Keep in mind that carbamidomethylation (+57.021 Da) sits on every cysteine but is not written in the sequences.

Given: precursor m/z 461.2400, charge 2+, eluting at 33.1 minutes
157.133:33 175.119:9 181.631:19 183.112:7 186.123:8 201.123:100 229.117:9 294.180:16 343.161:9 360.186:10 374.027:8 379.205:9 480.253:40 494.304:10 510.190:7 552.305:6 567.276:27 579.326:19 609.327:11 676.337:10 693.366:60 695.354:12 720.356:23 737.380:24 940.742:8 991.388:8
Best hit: DINVTGFR
Estimated probability: 98%
Competing matches: nothing close
Modifications: none | Theoretical neutral mass: 920.4716 Da | Share of listed intensity explained: 53% | Bonds covered: 5 of 7 | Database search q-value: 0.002 | Organism: Saccharomyces cerevisiae | Neutral mass: 920.465 Da | Order taken from the database: D1-I2, G6-F7
Identified fragments: a2 at 201.123 | y6 at 693.366 | y4 at 480.253 | y5 at 579.326 | y6-NH3 at 676.337 | y3 at 379.205 | y1 at 175.119 | b2 at 229.117 | b3 at 343.161

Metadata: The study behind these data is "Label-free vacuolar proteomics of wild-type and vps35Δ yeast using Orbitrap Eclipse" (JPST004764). Sampled organism(s): Saccharomyces cerevisiae. Recorded for this sample: strain: BY4741; material: isolated vacuoles; genotype: vps35 deletion; time: stationary phase. The peptides result from digestion with trypsin. Mass spectrometer Orbitrap Eclipse, fragmentation HCD.